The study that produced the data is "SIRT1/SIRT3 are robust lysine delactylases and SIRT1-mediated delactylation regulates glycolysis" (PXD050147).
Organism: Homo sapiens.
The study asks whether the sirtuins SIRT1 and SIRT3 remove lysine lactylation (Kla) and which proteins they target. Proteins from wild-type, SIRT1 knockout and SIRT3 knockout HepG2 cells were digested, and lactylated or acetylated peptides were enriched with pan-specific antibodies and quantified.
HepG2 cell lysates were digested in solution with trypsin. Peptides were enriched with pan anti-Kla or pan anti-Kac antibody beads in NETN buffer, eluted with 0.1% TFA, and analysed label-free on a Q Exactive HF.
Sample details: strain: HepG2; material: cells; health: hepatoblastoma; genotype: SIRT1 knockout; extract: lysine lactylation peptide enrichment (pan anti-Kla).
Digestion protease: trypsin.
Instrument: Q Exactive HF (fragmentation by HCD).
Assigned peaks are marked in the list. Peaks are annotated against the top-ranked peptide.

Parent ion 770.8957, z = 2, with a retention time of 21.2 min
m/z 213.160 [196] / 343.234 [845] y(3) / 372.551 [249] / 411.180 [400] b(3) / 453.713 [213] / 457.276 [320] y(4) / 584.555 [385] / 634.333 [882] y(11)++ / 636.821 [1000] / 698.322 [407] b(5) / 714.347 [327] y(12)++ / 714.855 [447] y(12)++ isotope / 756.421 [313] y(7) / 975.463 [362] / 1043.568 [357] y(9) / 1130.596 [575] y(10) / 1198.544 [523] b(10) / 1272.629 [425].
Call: IC(+57.02)HSK(+72.02)SGEINPVK
ID confidence: leaning, 75%
Alternatives: none found
Neutral mass: 1539.777 Da